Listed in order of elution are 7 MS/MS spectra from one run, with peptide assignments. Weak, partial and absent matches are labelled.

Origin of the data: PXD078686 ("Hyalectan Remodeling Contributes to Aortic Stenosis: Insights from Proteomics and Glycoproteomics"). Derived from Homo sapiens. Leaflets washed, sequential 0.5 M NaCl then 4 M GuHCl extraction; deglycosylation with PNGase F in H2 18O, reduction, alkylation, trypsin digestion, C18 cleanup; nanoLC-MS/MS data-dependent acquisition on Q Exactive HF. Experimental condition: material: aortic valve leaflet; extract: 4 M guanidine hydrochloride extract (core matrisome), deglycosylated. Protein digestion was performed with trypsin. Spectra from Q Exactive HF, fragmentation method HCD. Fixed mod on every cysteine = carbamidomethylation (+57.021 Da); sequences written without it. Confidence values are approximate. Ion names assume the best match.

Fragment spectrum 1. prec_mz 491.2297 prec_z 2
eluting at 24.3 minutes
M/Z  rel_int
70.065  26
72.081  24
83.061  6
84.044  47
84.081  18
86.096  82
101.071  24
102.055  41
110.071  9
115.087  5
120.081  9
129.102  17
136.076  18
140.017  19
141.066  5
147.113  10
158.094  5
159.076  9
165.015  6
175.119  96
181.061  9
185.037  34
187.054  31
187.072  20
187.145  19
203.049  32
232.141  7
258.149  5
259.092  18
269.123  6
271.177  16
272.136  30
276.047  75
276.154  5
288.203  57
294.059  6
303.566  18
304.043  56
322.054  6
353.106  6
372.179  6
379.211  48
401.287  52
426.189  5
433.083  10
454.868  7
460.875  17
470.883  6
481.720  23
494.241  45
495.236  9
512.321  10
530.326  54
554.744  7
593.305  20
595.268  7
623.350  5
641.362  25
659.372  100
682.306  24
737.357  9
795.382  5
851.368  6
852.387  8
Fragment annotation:
y1 147.113
y2 276.154
y5 595.268
y6 682.306
y7 795.382
b2 187.072
y1-H2O 129.102
y2-H2O 258.149
a2 159.076
imm E-H2O 84.044
imm K-NH3 84.081
imm L/I 86.096
imm E 102.055
imm F 120.081
Best candidate: GELSGDFEK, moderate

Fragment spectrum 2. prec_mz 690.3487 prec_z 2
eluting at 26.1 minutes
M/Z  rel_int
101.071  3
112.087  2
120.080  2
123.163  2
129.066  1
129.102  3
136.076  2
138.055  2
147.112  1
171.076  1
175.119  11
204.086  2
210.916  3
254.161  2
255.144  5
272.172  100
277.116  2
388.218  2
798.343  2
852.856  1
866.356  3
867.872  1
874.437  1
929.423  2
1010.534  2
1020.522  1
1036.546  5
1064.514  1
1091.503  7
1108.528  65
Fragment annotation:
y1 175.119
y2 272.172
b10 1108.528
y2-H2O 254.161
y2-NH3 255.144
b10-NH3 1091.503
imm R-NH3 112.087
imm Y 136.076
Best candidate: RESYSGVTLDPR, weak

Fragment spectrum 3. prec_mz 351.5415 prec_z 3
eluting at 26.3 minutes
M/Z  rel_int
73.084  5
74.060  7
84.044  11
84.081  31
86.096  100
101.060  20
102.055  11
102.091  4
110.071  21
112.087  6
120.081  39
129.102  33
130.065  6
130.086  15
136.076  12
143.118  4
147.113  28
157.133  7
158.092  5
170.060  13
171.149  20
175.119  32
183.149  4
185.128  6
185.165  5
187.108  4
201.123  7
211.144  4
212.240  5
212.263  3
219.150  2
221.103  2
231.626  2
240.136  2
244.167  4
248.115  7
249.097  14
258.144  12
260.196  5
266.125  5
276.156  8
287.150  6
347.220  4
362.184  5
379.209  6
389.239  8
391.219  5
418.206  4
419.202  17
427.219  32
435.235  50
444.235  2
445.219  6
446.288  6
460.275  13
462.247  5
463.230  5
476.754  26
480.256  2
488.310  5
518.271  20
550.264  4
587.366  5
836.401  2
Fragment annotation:
y1 147.113
y1++ 74.060
y2 276.156
y3 389.239
y4 460.275
b2 266.125
b3 379.209
b4 480.256
y1-H2O 129.102
y1-NH3 130.086
y2-H2O 258.144
b2-H2O 248.115
b2-NH3 249.097
b3-NH3 362.184
b4-H2O 462.247
b4-NH3 463.230
b4-H2O++ 231.626
imm E-H2O 84.044
imm K-NH3 84.081
imm L/I 86.096
imm E 102.055
imm H 110.071
Best candidate: QHITLALEK, very strong
Precursor error: +0.1 ppm; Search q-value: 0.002; Residues the ladder does not order: Q1-H2

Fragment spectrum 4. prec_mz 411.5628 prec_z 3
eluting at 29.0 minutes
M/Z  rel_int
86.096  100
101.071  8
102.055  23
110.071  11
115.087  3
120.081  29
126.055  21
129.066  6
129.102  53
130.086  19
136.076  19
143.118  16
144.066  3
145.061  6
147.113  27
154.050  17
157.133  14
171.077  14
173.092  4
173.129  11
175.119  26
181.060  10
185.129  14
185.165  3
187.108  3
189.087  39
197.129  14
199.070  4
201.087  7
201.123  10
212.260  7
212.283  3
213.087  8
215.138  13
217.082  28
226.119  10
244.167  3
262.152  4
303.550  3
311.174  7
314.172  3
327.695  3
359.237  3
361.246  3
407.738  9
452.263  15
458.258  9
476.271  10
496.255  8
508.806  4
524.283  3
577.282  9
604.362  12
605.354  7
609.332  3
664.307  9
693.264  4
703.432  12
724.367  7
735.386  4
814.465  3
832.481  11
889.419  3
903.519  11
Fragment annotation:
y1 147.113
y3 361.246
y4 476.271
y5 604.362
y6 703.432
y7 832.481
y8 903.519
y8++ 452.263
y9++ 508.806
b2 217.082
y1-H2O 129.102
y1-NH3 130.086
y4-H2O 458.258
y7-H2O 814.465
y7-H2O++ 407.738
b2-H2O 199.070
a2 189.087
LA-CO internal 157.133
AE-CO internal 173.092
LA internal 185.129
TL-H2O internal 197.129
AE internal 201.087
TL internal 215.138
ELA internal 314.172
imm L/I 86.096
imm E 102.055
Best candidate: SELAEVKDTLK, very strong
Precursor error: +0.5 ppm; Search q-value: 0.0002; Residues the ladder does not order: S1-E2, T9-L10

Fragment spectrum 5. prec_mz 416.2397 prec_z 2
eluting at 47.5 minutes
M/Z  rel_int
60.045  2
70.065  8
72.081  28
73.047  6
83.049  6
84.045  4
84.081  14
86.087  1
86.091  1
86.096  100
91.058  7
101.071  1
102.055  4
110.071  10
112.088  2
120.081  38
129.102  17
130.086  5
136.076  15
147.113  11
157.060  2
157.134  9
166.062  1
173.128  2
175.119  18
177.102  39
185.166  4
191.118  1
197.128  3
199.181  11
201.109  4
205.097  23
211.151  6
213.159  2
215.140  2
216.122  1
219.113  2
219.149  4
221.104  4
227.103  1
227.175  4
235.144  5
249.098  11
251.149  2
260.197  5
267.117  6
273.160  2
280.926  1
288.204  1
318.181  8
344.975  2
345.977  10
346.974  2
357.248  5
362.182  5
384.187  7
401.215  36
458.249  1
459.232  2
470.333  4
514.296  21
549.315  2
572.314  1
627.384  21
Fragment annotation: -
Best candidate: unknown

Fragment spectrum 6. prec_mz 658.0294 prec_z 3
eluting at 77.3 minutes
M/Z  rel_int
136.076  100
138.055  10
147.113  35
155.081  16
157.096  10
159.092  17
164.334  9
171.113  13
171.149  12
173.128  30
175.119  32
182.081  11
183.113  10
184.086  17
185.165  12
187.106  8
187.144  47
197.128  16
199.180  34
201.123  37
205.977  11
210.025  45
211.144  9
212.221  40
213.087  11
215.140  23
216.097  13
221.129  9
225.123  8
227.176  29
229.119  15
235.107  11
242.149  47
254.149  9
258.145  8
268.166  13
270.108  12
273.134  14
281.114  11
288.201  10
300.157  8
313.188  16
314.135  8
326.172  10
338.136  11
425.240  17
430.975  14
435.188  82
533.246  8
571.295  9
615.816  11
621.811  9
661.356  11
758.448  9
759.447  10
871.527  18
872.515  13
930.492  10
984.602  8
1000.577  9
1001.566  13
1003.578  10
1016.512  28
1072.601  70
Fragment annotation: -
Best candidate: no confident match

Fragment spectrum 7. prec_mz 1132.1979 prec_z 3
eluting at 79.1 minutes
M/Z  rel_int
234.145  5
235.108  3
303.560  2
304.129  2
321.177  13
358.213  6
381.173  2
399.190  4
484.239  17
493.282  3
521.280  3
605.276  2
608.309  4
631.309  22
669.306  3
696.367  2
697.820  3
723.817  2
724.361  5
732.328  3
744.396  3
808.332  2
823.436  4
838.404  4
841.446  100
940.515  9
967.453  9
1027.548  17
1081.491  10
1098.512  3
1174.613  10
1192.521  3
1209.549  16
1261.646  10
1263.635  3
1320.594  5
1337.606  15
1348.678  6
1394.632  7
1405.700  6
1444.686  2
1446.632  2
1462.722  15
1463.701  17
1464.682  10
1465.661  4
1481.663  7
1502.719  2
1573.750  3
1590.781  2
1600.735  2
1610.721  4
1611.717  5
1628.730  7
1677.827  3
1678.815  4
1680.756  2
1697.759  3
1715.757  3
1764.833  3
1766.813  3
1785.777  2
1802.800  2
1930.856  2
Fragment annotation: -
Best candidate: no confident match
A peptide near this m/z would explain some peaks: DLTSLGHNENQQGSFSSQGGSSFSVPIFYSSK (3+), giving y2 234.145, y3 321.177, y4 484.239, y5 631.309, b7 724.361, y6 744.396, b8 838.404, y7 841.446, y8 940.515, b9 967.453, y9 1027.548, b10 1081.491, y10 1174.613, b11 1209.549, y11 1261.646, b12 1337.606, y12 1348.678, b13 1394.632, y13 1405.700, y14 1462.722, b14 1481.663, y15 1590.781, b15 1628.730, b16 1715.757, y17 1764.833, b17 1802.800, b18 1930.856